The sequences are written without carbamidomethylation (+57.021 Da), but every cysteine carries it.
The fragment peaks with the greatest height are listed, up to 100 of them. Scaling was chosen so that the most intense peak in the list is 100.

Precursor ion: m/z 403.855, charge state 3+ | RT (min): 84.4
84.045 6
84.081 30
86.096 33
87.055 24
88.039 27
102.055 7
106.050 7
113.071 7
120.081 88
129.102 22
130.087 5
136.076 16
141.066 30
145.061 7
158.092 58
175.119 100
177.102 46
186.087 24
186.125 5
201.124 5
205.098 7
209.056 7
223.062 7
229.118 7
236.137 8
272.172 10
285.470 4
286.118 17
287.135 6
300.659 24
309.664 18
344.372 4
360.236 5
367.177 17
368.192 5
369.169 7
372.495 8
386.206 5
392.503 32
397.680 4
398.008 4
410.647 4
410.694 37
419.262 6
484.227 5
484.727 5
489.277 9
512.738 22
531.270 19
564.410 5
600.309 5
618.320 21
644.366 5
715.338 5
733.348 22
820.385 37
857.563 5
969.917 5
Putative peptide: NAGFSDEERGK
Probability: 99%
Modified residues: none
Molecular formula: C49H76N16O20
Backbone bonds with an ion: 7 of 10
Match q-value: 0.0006
Neutral mass: 1208.543 Da
Order not shown by the fragments: N1-A2, R9-K11
Peak assignments:
  84.05 imm. E-H2O
  84.08 imm. K-NH3
  87.06 a(1)
  88.04 imm. D
  102.06 imm. E
  120.08 imm. F
  129.10 y(1)-H2O
  130.09 y(1)-NH3
  158.09 a(2)
  177.10 internal GF-CO
  186.09 b(2)
  186.13 y(2)-H2O
  205.10 internal GF
  236.14 y(4)-H2O^2
  300.66 y(5)-H2O^2
  309.66 y(5)^2
  360.24 y(3)
  367.18 y(6)^2
  410.69 y(7)^2
  484.23 y(8)^2
  484.73 y(8)^2 isotope
  489.28 y(4)
  512.74 y(9)^2
  600.31 y(5)-H2O
  618.32 y(5)
  715.34 y(6)-H2O
  733.35 y(6)
  820.39 y(7)

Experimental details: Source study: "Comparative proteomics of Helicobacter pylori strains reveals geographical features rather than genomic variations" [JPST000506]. Experimental condition: organism: Helicobacter pylori. The digest was prepared with trypsin.